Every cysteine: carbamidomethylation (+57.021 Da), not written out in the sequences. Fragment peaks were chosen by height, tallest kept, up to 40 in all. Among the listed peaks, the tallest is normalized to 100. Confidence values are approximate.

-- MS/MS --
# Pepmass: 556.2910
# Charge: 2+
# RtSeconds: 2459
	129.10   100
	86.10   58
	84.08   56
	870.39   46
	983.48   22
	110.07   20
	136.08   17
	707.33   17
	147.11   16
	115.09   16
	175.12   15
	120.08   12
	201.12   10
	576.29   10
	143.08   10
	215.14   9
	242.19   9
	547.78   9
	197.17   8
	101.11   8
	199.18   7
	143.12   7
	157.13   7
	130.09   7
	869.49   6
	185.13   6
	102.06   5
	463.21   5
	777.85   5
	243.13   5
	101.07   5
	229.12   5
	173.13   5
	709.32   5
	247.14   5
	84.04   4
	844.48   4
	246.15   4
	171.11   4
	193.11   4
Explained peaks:
mz,ion
175.12,y1
463.21,y3
576.29,y4
707.33,y5
870.39,y6
983.48,y7
242.19,b2
101.11,a1
547.78,precursor-NH3²⁺
84.04,immonium Q-NH3
84.08,immonium K-NH3
86.10,immonium L/I
101.07,immonium Q
136.08,immonium Y
Best match: KLYMLQCR - 99%
Formula: C48H82N14O12S2; Error: -0.3 ppm; Matched intensity: 49%; Cleavages seen: 6 of 7; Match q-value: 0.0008; Observed mass: 1110.567 Da; Residues the ladder does not order: Q6-C7

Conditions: Digested with trypsin.